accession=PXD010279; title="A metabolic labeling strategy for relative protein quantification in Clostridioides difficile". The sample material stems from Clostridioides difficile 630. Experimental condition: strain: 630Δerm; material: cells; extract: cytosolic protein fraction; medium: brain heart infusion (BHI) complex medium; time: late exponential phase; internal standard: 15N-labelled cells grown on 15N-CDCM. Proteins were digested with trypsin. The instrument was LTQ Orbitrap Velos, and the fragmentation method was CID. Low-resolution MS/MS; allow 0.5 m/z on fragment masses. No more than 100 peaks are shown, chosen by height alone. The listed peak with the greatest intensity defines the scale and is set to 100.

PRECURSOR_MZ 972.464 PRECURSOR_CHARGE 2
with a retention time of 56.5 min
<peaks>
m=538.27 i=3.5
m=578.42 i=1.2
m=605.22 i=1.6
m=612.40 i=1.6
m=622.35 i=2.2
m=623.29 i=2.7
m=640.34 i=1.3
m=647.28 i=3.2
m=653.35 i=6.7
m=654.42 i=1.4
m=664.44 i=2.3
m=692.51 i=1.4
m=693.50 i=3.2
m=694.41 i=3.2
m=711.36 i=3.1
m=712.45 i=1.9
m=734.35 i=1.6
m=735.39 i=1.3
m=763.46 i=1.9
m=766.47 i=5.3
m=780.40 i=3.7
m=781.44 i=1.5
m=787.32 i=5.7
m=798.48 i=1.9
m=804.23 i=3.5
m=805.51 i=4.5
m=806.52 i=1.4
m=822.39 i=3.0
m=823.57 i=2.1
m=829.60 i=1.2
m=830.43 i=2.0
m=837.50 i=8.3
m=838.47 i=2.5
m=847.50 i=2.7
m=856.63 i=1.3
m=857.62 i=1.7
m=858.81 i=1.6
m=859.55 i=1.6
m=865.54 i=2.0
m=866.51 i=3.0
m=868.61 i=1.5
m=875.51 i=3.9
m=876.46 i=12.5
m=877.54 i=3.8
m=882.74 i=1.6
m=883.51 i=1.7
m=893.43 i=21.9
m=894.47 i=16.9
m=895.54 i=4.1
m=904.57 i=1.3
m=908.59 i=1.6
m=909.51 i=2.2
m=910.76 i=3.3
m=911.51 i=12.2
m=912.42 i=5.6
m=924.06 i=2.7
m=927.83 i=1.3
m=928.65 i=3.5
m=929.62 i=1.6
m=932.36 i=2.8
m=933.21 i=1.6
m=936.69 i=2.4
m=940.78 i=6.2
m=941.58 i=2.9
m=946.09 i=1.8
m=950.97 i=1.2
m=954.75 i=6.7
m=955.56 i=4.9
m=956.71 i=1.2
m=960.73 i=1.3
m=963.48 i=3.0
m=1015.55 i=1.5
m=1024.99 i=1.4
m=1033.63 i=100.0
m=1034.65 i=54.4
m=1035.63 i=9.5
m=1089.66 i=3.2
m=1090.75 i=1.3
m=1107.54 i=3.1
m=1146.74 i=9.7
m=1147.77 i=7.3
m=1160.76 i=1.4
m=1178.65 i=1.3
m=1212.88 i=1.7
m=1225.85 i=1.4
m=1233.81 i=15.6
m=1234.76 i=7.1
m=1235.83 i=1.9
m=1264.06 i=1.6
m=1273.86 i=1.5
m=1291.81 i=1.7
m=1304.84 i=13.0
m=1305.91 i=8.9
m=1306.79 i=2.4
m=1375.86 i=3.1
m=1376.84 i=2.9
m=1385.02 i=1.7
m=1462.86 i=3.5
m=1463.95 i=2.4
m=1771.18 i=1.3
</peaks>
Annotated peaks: 1033.63 (y9) | 1034.65 (y9 13C) | 893.43 (b9-H2O) | 1233.81 (y11) | 1304.84 (y12) | 911.51 (b9) | 1146.74 (y10) | 1305.91 (y12 13C) | 837.50 (y7) | 1147.77 (y10 13C) | 1234.76 (y11 13C) | 653.35 (y5) | 912.42 (b9 13C) | 766.47 (y6) | 805.51 (y15++) | 780.40 (b8-H2O) | 538.27 (y4) | 1462.86 (y14) | 1089.66 (b11-H2O) | 694.41 (b7-NH3) | 693.50 (b7-H2O) | 1375.86 (y13) | 1107.54 (b11) | 711.36 (b7) | 1376.84 (y13 13C) | 623.29 (b6-NH3) | 838.47 (y7 13C) | 936.69 (y8) | 1463.95 (y14 13C) | 622.35 (b6-H2O) | 712.45 (b7 13C) | 654.42 (y5 13C) | 1090.75 (b11-H2O 13C)
Suggested sequence: YGNM(ox)SAASIPVALDEAYR (almost certain)
Molecular formula: C84H130N22O29S
Matched intensity: 65%
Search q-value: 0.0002
Protein match: Beta-ketoacyl-[acyl-carrier-protein] synthase III (fabH, Q18B40)
Location: 281-298
Precursor neutral mass: 1942.913 Da
Residues whose order the peaks leave open: Y1-N3, E15-R18